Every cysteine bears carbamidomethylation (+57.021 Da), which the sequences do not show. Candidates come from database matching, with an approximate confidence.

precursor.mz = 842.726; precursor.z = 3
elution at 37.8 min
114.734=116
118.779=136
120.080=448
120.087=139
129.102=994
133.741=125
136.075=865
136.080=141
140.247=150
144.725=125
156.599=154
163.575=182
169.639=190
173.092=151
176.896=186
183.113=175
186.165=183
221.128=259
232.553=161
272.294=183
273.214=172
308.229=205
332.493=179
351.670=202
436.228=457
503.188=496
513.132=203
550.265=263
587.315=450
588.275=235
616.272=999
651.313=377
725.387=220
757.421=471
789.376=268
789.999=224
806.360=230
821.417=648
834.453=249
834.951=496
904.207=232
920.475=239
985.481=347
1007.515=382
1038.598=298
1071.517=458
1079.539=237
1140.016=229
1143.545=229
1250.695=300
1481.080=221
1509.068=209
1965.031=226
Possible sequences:
1. AEKAELM(ox)GYNNFASYGLTNAM(ox)AK | 90%
Modifications: oxidation on M7 and oxidation on M21
Chemical formula: C109H168N28O37S2
Calculated monoisotopic mass: 2525.1567 Da
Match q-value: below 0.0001
Observed mass: 2525.156 Da
Residues the ladder does not order: A1-M7, G8-A13, S14-Y15, G16-L17, A20-K23
Fragment matches:
129.102,y1-H2O
136.075,Imm-Y
821.417,y8
757.421,y8-CH4SO
1071.517,y10
436.228,y4
587.315,y6-CH4SO
120.080,Imm-F
1007.515,y10-CH4SO
651.313,y6
789.376,b7
550.265,y5
725.387,b7-CH4SO
173.092,a2

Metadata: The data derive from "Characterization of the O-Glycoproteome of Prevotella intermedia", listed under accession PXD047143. The sample derives from Prevotella intermedia ATCC 25611 = DSM 20706. Sample details: strain: ATCC 25611. Proteins were cut into peptides with trypsin. The mass spectrometer used for acquisition was Orbitrap Fusion Lumos.